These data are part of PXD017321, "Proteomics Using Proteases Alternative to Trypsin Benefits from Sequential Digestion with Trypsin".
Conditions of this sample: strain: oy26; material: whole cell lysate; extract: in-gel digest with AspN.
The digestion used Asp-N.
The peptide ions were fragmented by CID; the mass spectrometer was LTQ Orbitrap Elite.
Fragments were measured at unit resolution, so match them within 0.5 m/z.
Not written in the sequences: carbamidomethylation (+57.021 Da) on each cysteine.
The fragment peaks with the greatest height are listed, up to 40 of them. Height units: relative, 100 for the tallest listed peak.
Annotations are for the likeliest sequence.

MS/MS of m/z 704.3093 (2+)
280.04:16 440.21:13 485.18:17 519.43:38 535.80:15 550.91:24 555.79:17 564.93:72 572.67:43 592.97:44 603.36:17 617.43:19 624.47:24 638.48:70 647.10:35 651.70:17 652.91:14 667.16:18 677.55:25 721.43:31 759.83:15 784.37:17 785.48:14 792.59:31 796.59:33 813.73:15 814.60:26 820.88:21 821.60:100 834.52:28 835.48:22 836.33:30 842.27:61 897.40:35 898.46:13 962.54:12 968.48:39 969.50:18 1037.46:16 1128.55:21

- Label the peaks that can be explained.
  y2+ +FN	280.04
y3+ +C	440.21
y5+ +IA	624.47
y7+ +PD	836.33
y10++ +HYR	647.10
b6+	784.37
b7+ +I	897.40
b8+ +A	968.48
b9+ +C	1128.55
b9++	564.93
b10++ +F	638.48
b7+ isotope	898.46
b8+ isotope	969.50

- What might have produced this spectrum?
  DHYRPDIACFN
Est. probability: 99%

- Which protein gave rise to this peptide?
  NAD-dependent malic enzyme (mae2, P40375), residues 260 to 270.

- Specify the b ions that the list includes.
  b6, b7, b8, b9 and b10.

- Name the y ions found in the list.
  y2, y3, y5, y7 and y10.